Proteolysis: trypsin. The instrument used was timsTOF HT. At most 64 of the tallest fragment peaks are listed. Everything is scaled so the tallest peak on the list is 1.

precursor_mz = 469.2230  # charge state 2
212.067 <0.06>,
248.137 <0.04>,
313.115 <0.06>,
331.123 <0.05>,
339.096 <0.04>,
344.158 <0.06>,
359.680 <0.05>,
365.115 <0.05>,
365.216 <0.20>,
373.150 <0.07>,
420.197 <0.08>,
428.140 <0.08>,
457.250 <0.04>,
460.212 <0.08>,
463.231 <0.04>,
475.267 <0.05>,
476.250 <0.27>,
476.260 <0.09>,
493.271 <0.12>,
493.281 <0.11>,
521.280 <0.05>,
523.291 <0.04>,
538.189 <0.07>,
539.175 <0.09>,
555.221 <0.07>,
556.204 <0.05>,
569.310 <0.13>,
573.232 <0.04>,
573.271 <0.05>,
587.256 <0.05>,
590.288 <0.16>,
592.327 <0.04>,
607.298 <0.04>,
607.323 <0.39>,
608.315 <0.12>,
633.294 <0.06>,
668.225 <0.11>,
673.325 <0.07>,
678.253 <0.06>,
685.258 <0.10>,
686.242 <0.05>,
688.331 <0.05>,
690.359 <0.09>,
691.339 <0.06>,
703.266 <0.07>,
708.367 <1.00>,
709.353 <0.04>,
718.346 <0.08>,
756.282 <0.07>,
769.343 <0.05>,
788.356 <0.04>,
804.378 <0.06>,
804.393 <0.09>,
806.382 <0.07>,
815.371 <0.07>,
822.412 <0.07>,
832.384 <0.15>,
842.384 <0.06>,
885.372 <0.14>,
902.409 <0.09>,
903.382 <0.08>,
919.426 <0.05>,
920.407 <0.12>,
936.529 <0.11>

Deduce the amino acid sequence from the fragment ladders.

Precursor at m/z 469.2230 and 2+, hence neutral mass 936.431 Da.

The y ladder begins at 19.018 (water plus a proton) and is read from the C-terminus:
y ion 365.216: +346.198 = an open gap
y ion 493.281: +128.065 = Q
y ion 607.323: +114.042 = N
y ion 708.367: +101.044 = T
y ion 822.412: +114.045 = N
Delta (MH+ - last y): 115.03 = D

From the N-terminus, the b series, with one proton (1.007) as its origin:
b ion 331.123: +330.116 = an open gap
b ion 573.232: +242.109 = a gap, perhaps E + L/I, or N + Q
Final b -> MH+ less water: 346.20 = an open gap

These singly charged ions give only part of the sequence: DNTNQ[346.198 Da].

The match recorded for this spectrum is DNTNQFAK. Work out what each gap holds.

The gap of 346.198 is FAK, calculated 346.200.
The peptide's calculated mass is 936.430 Da.

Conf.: 0.99
What each peak is: 212.07 [b2-H2O]; 313.12 [b3-H2O]; 331.12 [b3]; 344.16 [int. TNQ]; 365.22 [y3]; 428.14 [b4-NH3]; 460.21 [p-H2O++]; 475.27 [y4-H2O]; 476.25 [y4-NH3]; 493.28 [y4]; 555.22 [b5-H2O]; 556.20 [b5-NH3]; 573.23 [b5]; 590.29 [y5-NH3]; 607.32 [y5]; 690.36 [y6-H2O]; 691.34 [y6-NH3]; 703.27 [b6-NH3]; 708.37 [y6]; 804.39 [y7-H2O]; 822.41 [y7]